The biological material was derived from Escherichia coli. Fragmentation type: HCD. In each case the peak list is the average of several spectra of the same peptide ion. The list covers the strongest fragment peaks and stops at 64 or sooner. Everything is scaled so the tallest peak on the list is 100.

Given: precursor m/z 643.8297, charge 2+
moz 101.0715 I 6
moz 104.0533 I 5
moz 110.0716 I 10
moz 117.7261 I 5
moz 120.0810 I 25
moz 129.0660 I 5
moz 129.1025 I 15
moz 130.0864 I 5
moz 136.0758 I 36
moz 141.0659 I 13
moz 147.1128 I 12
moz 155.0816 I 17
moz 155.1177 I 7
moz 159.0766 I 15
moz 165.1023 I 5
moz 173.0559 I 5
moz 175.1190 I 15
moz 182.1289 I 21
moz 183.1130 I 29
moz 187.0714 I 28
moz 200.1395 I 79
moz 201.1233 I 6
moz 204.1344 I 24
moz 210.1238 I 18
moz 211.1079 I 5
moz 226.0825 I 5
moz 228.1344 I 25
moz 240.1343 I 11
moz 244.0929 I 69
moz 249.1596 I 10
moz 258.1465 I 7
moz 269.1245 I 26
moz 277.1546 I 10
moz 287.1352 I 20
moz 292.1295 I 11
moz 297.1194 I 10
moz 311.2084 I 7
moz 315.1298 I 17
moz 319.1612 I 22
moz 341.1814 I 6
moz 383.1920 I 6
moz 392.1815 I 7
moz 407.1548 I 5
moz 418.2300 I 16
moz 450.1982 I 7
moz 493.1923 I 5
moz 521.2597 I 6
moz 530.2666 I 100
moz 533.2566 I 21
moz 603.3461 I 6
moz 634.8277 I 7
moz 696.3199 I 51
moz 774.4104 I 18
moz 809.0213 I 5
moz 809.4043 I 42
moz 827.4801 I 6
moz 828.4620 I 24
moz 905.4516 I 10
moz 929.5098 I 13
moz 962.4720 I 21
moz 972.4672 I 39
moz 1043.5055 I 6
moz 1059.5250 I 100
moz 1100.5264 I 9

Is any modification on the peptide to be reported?
No.

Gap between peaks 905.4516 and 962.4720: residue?
The residue matching the gap of 57.0204 is glycine (G), residue mass 57.0215.

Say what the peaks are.
| m/z | ion |
|---|---|
| 101.0715 | a1 |
| 104.0533 | imm(M) |
| 175.1190 | y1 |
| 200.1395 | a2 |
| 210.1238 | b2-18 |
| 211.1079 | b2-17 |
| 228.1344 | b2 |
| 287.1352 | y2-17 |
| 521.2597 | y10-18^2 |
| 530.2666 | y10^2 |
| 603.3461 | y5 |
| 634.8277 | parent-18^2 |
| 774.4104 | y7 |
| 905.4516 | y8 |
| 962.4720 | y9 |
| 1059.5250 | y10 |

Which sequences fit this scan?
QVPGMGNSLVER
Est. probability: 0.99

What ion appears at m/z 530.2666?
The signal at m/z 530.2666 corresponds to y10^2, namely the last 10 residues (PGMGNSLVER), charge 2+.

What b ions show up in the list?
b2.

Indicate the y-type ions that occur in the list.
y1, y5, y7, y8, y9 and y10.

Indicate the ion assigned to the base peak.
m/z 530.2666 is identified as y10^2, representing the last 10 residues (PGMGNSLVER), charge 2+.